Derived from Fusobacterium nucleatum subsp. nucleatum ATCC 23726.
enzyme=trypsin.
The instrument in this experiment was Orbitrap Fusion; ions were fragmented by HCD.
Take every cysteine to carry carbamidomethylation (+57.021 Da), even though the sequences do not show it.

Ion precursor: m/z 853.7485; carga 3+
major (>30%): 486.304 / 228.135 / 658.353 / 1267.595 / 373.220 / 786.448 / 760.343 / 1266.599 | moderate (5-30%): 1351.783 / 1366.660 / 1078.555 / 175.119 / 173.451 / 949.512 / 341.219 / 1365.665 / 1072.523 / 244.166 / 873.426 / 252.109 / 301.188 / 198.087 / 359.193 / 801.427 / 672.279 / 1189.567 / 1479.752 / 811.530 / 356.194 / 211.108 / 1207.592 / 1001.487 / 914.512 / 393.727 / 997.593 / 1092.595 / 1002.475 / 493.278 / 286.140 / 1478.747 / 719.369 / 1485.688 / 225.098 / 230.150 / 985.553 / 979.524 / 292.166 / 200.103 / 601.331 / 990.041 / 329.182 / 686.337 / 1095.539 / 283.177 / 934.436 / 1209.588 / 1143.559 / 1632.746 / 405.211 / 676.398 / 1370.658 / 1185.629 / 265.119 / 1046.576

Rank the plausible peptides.
GTGILNHSFFDYEEYKGDIPTR
How sure: 0.90

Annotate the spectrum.
175.119 = y(1), 198.087 = b(3)-H2O, 286.140 = internal-GDI, 292.166 = y(5)-H2O(2+), 301.188 = a(4), 329.182 = b(4), 341.219 = internal-ILN, 356.194 = y(3)-NH3, 373.220 = y(3), 393.727 = y(7)(2+), 486.304 = y(4), 601.331 = y(5), 658.353 = y(6), 786.448 = y(7), 949.512 = y(8), 1078.555 = y(9), 1189.567 = b(11), 1207.592 = y(10), 1370.658 = y(11), 1485.688 = y(12), 1632.746 = y(13)

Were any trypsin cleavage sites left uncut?
1 missed: after K16.